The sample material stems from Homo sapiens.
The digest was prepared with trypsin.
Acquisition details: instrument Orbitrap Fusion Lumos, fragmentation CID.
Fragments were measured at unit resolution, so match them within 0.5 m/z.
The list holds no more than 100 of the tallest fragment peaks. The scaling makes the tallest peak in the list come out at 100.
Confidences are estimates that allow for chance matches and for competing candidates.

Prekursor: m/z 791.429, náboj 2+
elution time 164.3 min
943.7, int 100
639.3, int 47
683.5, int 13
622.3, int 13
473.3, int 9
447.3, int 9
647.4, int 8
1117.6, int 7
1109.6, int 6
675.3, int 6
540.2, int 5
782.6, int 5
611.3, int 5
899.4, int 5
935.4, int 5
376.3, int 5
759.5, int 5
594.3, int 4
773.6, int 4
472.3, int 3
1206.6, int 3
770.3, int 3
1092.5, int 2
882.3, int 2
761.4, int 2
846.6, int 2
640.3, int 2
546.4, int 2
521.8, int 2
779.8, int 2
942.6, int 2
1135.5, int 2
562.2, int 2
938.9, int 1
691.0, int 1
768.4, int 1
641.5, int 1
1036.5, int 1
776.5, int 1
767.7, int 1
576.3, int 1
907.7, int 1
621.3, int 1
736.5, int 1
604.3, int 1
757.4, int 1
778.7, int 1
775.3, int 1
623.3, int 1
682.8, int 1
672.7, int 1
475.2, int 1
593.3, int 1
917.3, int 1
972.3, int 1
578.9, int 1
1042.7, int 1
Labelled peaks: [(376.3, "y_1 +K[+229.1629]"), (473.3, "y_2 +P"), (683.5, "y_4 +PL"), (846.6, "y_5 +Y"), (943.7, "y_6 +P"), (472.3, "y_6^2"), (540.2, "b_4"), (639.3, "b_5 +V"), (899.4, "b_7 +PY"), (1109.6, "b_9 +PL"), (1206.6, "b_10 +P"), (622.3, "b_5-17"), (882.3, "b_7-17"), (1092.5, "b_9-17"), (611.3, "a_5"), (782.6, "prec-18^2"), (623.3, "b_5-17 iso1"), (640.3, "b_5 iso1")]
Best candidate: DYFNVPYPLPK[+229.1629] (confidence 99%)
Formula: C75[13C]4H113N14[15N]O19; Calculated mass: 1580.8442 Da; Backbone bonds with an ion: 6 of 10; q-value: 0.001; Measured neutral mass: 1580.843 Da; Order not shown by the fragments: D1-N4, P8-L9